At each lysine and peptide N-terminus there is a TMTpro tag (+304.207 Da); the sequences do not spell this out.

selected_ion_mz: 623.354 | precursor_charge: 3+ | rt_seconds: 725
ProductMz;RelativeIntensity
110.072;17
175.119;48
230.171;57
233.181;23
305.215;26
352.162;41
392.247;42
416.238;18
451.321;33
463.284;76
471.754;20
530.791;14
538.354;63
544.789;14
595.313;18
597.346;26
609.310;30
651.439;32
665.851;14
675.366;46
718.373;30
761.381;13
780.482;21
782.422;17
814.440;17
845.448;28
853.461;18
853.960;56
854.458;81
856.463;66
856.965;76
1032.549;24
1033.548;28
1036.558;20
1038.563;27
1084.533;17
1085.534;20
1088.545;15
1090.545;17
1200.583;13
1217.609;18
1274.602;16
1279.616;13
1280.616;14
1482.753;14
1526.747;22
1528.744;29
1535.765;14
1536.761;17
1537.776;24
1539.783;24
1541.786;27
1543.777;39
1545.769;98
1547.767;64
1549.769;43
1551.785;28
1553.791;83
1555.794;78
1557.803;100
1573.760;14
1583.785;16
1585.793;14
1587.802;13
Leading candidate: SAPDRQEEISK
ID confidence: very strong, 99%
Formula: C67[13C]14H136N18[15N]4O27 | Backbone bonds with an ion: 8 of 10
Peaks accounted for: 305.215 (intact tag), 392.247 (b1), 416.238 (b5(2+)), 451.321 (y1), 463.284 (b2), 471.754 (b6-17(2+)), 538.354 (y2), 544.789 (b7(2+)), 597.346 (y7(2+)), 609.310 (b8(2+)), 651.439 (y3), 665.851 (b9(2+)), 675.366 (b4), 780.482 (y4), 814.440 (b5-17), 1200.583 (b8-17), 1217.609 (b8)

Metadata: This one is from Mus musculus. The study examines how protein solubility changes in mouse liver with age, profiling soluble and insoluble (insolubilome) protein fractions. Liver tissue fractions from mice of different ages were TMT 18-plex labelled, pooled and fractionated, so each run holds all conditions. Conditions of this sample: run type: fraction series; material: liver; fraction: 22. The peptides come from proteins digested with trypsin. Precursors were fragmented using HCD; instrument: Orbitrap Exploris 480.